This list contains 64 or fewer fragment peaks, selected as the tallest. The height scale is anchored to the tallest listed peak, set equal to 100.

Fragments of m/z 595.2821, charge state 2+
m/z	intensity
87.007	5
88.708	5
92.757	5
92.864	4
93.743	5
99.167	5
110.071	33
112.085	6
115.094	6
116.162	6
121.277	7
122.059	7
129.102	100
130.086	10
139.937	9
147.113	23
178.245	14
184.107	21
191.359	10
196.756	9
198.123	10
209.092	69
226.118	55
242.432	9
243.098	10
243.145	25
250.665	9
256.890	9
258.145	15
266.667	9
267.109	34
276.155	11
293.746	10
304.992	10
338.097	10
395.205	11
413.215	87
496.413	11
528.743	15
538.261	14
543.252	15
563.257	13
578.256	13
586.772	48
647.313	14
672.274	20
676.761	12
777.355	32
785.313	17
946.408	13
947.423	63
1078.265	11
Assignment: NKGNEAYHEK [confident]
Monoisotopic mass: 1188.5523 Da | Matched intensity: 59% | Cleavages seen: 6 of 9 | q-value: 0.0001
Fragment assignments: y1-H2O 129.102; y3 413.215; y8 947.423; b2-NH3 226.118; parent-NH3++ 586.772; internal HE 267.109; H immonium 110.071; b7 777.355; b2 243.145; y1 147.113; b5 543.252; y2-H2O 258.145; y5 647.313; y9++ 538.261; y3-H2O 395.205; y2 276.155; y1-NH3 130.086

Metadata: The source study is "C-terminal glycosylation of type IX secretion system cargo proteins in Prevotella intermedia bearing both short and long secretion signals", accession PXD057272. The specimen is from Prevotella intermedia ATCC 25611 = DSM 20706. Experimental condition: strain: ATCC 25611; medium: brain-heart infusion and tryptic soy broth with hemin, vitamin K and cysteine; time: 24 h growth. enzyme=trypsin. These spectra were measured on Orbitrap Fusion Lumos.